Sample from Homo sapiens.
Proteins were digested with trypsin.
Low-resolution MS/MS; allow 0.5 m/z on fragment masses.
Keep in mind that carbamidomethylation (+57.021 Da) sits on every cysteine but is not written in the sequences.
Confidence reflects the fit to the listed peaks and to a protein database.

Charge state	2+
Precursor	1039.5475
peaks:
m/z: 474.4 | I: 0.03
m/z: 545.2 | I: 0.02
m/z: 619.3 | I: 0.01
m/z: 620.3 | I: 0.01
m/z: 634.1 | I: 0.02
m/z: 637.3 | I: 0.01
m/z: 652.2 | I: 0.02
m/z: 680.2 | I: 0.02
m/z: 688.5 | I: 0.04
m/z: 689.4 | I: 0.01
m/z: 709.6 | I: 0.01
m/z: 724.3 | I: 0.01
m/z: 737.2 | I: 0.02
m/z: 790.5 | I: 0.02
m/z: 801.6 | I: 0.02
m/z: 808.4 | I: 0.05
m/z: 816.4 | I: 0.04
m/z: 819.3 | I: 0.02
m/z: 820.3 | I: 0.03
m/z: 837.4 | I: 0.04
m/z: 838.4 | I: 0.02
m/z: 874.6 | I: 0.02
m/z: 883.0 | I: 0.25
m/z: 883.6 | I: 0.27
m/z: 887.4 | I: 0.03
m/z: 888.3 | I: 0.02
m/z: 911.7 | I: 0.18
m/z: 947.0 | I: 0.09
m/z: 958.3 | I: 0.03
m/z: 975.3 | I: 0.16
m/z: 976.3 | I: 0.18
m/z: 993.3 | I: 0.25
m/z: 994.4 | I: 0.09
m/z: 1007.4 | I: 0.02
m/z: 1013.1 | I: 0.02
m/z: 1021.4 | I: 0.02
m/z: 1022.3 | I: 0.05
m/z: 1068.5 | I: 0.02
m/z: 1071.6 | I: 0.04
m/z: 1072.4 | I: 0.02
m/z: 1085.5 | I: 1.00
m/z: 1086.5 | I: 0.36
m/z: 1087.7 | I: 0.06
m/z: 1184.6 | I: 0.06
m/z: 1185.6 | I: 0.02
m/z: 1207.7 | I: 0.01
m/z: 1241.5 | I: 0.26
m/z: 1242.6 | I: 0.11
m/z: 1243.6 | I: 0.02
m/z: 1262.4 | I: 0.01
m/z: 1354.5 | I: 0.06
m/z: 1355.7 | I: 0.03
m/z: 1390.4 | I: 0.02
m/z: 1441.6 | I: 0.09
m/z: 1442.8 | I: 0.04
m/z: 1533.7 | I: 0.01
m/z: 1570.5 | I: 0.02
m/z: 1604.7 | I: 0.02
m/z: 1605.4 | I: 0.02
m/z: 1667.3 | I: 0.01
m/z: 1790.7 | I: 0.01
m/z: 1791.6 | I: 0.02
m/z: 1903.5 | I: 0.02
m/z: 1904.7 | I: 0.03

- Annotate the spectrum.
    474.4 y4
  545.2 y5
  688.5 y6
  689.4 y6+i
  816.4 y7
  819.3 b9-18
  820.3 b9-17
  837.4 b9
  838.4 b9+i
  883.0 y17^2
  887.4 y8
  888.3 y8+i
  911.7 y18^2
  947.0 y19^2
  975.3 b11-18
  976.3 b11-17
  993.3 b11
  994.4 b11+i
  1085.5 y10
  1086.5 y10+i
  1184.6 y11
  1185.6 y11+i
  1241.5 y12
  1242.6 y12+i
  1354.5 y13
  1355.7 y13+i
  1390.4 b15
  1441.6 y14
  1533.7 b16
  1604.7 b17

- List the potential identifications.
  GQAGPPESLGVPTAQE[Methyl]ASVLR (fairly high)

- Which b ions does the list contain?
  b9, b11, b15, b16 and b17.